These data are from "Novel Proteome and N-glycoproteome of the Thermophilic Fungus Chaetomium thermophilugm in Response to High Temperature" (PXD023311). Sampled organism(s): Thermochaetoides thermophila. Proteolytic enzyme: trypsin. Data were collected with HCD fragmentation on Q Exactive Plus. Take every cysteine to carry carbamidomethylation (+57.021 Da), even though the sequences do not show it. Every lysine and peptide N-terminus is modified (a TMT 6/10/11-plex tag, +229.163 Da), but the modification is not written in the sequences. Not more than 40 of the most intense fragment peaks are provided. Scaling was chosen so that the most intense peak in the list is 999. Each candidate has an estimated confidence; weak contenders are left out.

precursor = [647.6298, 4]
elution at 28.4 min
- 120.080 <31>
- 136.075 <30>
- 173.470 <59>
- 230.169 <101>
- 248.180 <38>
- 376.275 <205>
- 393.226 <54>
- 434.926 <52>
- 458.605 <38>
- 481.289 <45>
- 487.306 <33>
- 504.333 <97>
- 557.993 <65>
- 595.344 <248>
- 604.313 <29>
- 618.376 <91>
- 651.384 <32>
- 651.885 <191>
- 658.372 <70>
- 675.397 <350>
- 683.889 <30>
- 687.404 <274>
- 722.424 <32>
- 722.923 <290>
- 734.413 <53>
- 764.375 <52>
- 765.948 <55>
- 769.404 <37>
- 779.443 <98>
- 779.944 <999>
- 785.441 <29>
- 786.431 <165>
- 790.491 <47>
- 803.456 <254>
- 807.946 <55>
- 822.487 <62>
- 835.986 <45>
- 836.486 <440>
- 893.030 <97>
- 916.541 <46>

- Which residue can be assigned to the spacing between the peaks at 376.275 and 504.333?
  A difference of 128.058 is observed; it matches glutamine (Q), residue mass 128.059.

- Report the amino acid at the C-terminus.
  K = lysine.

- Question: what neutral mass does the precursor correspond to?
  The value is 2586.490 Da, the product of (m/z − 1.00728) and 4.

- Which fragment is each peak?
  {"y1 +K": 376.275, "y2 +Q": 504.333, "y3 +N": 618.376, "y4 +G": 675.397, "y5 +Q": 803.456, "y6 +L": 916.541, "b4": 604.313, "b5²⁺ +K": 481.289, "b7²⁺ +LD": 595.344, "b8²⁺ +L": 651.885, "b9²⁺ +A": 687.404, "b10²⁺ +A": 722.923, "b11²⁺ +N": 779.944, "b12²⁺ +L": 836.486, "b13²⁺ +L": 893.030, "y2-NH3": 487.306, "y4-NH3": 658.372, "y5-NH3": 786.431, "cleaved tag": 230.169}

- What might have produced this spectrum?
  - TASDKLDLAANLLQGNQK (near certain)

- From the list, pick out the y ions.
  y1, y2, y3, y4, y5 and y6.

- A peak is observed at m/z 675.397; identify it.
  m/z 675.397 is due to y4, that is, the last 4 residues (GNQK), charge 1+.

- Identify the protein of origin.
  Probable vacuolar protein sorting-associated protein 16 homolog (CTHT_0026760, G0S6M7, Chaetomium thermophilum), residues 638 to 655.

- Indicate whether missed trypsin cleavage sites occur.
  Yes, 1: after K5.